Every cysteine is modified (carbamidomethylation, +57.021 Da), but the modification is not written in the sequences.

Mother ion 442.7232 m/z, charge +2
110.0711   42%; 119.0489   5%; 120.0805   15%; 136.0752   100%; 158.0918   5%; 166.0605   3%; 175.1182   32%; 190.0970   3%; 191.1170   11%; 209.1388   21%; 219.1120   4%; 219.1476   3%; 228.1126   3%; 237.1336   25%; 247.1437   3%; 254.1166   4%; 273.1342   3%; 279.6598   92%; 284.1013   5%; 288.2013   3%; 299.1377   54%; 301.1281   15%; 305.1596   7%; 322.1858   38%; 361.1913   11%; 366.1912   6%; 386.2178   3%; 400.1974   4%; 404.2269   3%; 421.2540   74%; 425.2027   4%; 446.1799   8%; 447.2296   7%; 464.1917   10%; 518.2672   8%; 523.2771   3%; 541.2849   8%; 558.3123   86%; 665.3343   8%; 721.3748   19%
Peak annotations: imm H at 110.0711 | imm F at 120.0805 | imm Y at 136.0752 | y(1)-NH3 at 158.0918 | y(1) at 175.1182 | int. HV-CO at 209.1388 | int. VF-CO at 219.1476 | int. HV at 237.1336 | int. VF at 247.1437 | int. YH-CO at 273.1342 | y(4) 2+ at 279.6598 | a(2) at 299.1377 | int. YH at 301.1281 | y(2)-NH3 at 305.1596 | y(2) at 322.1858 | y(5) 2+ at 361.1913 | int. YHV at 400.1974 | y(3)-NH3 at 404.2269 | y(3) at 421.2540 | b(3)-H2O at 446.1799 | b(3) at 464.1917 | y(4)-NH3 at 541.2849 | y(4) at 558.3123 | y(5) at 721.3748
Plausible peptides:
1) YYHVFR - secure
Calculated mass: 883.4341 Da | Intensity explained: 90% | Observed mass: 883.432 Da | Order not fixed by the main ion series: none

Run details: The sample comes from Homo sapiens. The enzyme used for digestion was trypsin. Fragmentation used: HCD.